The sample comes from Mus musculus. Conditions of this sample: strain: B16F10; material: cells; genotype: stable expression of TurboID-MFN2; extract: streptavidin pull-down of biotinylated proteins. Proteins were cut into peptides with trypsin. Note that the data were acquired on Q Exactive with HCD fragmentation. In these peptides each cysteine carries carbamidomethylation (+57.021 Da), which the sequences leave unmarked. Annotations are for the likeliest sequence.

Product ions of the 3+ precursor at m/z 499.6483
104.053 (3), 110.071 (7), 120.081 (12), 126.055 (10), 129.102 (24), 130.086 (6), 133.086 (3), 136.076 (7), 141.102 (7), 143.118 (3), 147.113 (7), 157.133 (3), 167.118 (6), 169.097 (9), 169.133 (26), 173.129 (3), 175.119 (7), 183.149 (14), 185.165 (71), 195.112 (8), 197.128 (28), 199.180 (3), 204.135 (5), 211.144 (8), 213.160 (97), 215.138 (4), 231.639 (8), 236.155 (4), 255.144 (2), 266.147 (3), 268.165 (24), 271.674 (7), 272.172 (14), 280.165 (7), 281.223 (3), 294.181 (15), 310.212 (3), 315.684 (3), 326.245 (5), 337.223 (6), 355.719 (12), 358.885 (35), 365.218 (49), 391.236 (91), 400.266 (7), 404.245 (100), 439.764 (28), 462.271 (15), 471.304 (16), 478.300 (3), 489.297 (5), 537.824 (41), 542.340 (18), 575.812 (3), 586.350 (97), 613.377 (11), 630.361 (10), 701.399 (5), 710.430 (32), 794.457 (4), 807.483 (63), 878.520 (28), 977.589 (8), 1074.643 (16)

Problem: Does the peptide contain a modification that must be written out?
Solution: No modification to report.

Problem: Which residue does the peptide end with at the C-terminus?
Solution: That is arginine (R).

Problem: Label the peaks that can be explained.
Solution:
int AP-CO	141.102
int PP-CO	167.118
int AP	169.097
int PV-CO	169.133
y1	175.119
int LP-CO	183.149
a2	185.165
int PP	195.112
int PV	197.128
int LP	211.144
b2	213.160
y4 2+	236.155
y2-NH3	255.144
int APP	266.147
int PVA	268.165
y5 2+	271.674
y2	272.172
int PPV	294.181
b3	326.245
y7 2+	355.719
int PPVA	365.218
y12 3+	391.236
y3	400.266
y8 2+	404.245
y9 2+	439.764
int PPVAP	462.271
y4	471.304
y10 2+	489.297
y11 2+	537.824
y5	542.340
y12 2+	586.350
y6	613.377
y7	710.430
y8	807.483
y9	878.520
y10	977.589
y11	1074.643

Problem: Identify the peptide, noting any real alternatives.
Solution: VLLPPVAPPAAAKPR (confidence 0.99)